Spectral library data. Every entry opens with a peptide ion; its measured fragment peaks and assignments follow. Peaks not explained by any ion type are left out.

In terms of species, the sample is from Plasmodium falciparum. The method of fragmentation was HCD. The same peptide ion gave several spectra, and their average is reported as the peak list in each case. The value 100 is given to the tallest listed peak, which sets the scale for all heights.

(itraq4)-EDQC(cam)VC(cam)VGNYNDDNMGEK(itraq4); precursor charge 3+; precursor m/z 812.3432
133.040	29	Imm-C(cam)
136.073	49	Imm-Y
145.105	29	tag ion
172.068	7	int GN
202.078	5	int ND-CO
230.072	10	int ND
232.107	18	int C(cam)V-CO
244.088	6	int DQ
246.151	5	a1+
250.113	9	int NY-CO
260.101	9	int C(cam)V
274.147	10	b1+
278.108	7	int NY
291.209	100	y1+
389.172	26	b2+
402.240	15	y2-H2O+
420.250	18	y2+
459.263	5	y3-H2O+
477.272	52	y3+
489.234	5	a3+
517.230	34	b3+
608.311	20	y4+
649.265	16	a4+
677.259	49	b4+
722.355	16	y5+
748.332	6	a5+
750.330	7	y12++
776.327	27	b5+
837.388	9	y6+
908.360	5	a6+
936.356	14	b6+
952.405	7	y7+
1066.448	7	y8+
How sure: almost certain, 99%

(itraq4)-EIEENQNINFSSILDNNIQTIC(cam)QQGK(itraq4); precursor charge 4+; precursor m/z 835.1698
101.071	18	Imm-Q
102.055	22	Imm-E
133.043	15	Imm-C(cam)
145.108	18	tag ion
173.128	14	int SI-CO
183.113	12	int SI-H2O
200.140	21	int NI-CO
201.124	21	int SI
202.083	12	int DN-CO
226.083	23	int EN-H2O
228.135	32	int NI
229.093	28	int NN
229.119	14	int LD
230.077	29	int DN
234.124	21	int NF-CO
244.093	18	int EN
262.119	31	int NF
274.152	22	b1+
289.097	17	int C(cam)Q
291.215	92	y1+
342.178	14	int NIN
344.121	17	int DNN
348.237	83	y2+
387.237	36	b2+
457.206	24	int LDNN
459.269	27	y3-NH3+
476.296	32	y3+
516.280	54	b3+
587.327	22	y4-NH3+
604.356	18	y4+
645.323	54	b4+
747.361	12	y5-NH3+
759.365	41	b5+
764.386	100	y5+
877.472	31	y6+
887.424	46	b6+
978.518	45	y7+
984.442	17	b7-NH3+
1001.467	66	b7+
1089.554	26	y8-NH3+
1106.578	37	y8+
1114.553	32	b8+
How sure: almost certain, 99%